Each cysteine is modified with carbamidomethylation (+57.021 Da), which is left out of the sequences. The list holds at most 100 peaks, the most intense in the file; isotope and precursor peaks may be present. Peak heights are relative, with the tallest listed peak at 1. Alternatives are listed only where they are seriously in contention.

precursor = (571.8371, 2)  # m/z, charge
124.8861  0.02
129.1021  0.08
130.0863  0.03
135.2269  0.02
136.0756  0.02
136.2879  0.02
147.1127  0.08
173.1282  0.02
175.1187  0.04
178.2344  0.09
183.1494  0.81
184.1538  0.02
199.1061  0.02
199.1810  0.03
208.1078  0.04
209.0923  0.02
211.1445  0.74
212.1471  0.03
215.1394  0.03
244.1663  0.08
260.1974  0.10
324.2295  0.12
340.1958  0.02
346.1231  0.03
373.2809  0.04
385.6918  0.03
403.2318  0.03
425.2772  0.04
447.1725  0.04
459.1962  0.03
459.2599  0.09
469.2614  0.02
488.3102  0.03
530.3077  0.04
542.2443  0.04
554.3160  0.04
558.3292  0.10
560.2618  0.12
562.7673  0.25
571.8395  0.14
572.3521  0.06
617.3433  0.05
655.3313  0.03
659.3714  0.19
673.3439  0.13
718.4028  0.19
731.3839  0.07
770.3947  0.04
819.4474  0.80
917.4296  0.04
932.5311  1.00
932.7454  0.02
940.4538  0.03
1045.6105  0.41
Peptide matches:
1) PLITTEDLLK 99%
PTMs: none | Molecular formula: C52H91N11O17 | Calculated monoisotopic mass: 1141.6594 Da | Precursor mass error: +0.2 ppm | Bonds covered: 9 of 9 | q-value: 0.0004
Assignments: 129.1021 y1-H2O; 130.0863 y1-NH3; 147.1127 y1; 183.1494 a2; 184.1538 a2 isotope; 211.1445 b2; 212.1471 b2 isotope; 215.1394 int(IT); 260.1974 y2; 324.2295 b3; 346.1231 int(TED); 373.2809 y3; 425.2772 b4; 447.1725 int(TTED); 488.3102 y4; 571.8395 p++; 617.3433 y5; 718.4028 y6; 770.3947 b7; 819.4474 y7; 932.5311 y8; 1045.6105 y9

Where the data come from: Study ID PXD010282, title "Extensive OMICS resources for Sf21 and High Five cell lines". The study's record names Spodoptera frugiperda and Trichoplusia ni. Recorded for this sample: strain: High Five; material: cells; extract: tryptic peptides, high pH reversed-phase prefractionated; method: MaxQuant Andromeda peak list, HCD FTMS. The enzyme used for digestion was trypsin. Fragment m/z values are singly charged equivalents where a charge could be assigned, and as recorded otherwise.